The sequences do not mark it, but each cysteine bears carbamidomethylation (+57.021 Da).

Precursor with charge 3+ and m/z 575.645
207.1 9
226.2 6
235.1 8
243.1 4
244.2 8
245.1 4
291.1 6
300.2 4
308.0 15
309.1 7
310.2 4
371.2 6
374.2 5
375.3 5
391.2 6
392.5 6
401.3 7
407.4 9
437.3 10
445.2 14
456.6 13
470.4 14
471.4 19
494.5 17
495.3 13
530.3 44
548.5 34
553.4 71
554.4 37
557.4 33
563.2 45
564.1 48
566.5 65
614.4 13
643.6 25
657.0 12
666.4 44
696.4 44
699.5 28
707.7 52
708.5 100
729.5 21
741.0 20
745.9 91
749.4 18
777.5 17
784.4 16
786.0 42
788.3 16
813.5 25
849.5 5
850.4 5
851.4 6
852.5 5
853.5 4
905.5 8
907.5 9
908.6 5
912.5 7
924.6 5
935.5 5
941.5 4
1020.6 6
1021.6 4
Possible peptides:
  K[+8.0142]AYVEANQM[+15.9949]LGDLIK[+8.0142] [high, 99%]
Modified residues: a heavy SILAC label on K1, oxidation on M9 and a heavy SILAC label on K15
Theoretical neutral mass: 1723.9150 Da
Backbone bonds with an ion: 9 of 14
Observed mass: 1723.913 Da
Order not shown by the fragments: K1-Y3, A6-N7, G11-L13
Labelled peaks: 553.4 = y5; 564.1 = y10(2+); 530.3 = b9(2+); 666.4 = y6; 786.0 = b14(2+); 813.5 = y7; 729.5 = b13(2+); 471.4 = y8(2+); 784.4 = b7; 470.4 = b4; 456.6 = b8(2+); 407.4 = y7(2+); 912.5 = b8; 371.2 = b3; 924.6 = y8-NH3; 300.2 = b5(2+); 941.5 = y8

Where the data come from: Taxon: Homo sapiens. The study searches for cellular proteins that bind the interferon-induced antiviral protein MX2 in human 293T cells. Tagged MX2, MX1, the MX2 R11-13A mutant, GFP or GFP fused to the MX2 amino-terminal domain, or empty vector were over-expressed in cells labelled by 3-plex SILAC, affinity purified, pooled and compared by binding protein ratios. Sample details: strain: 293T; material: cell lysate; extract: streptavidin affinity purification. The peptides result from digestion with trypsin. Instrument: LTQ Orbitrap Velos. Expect fragment mass errors of up to 0.5 m/z.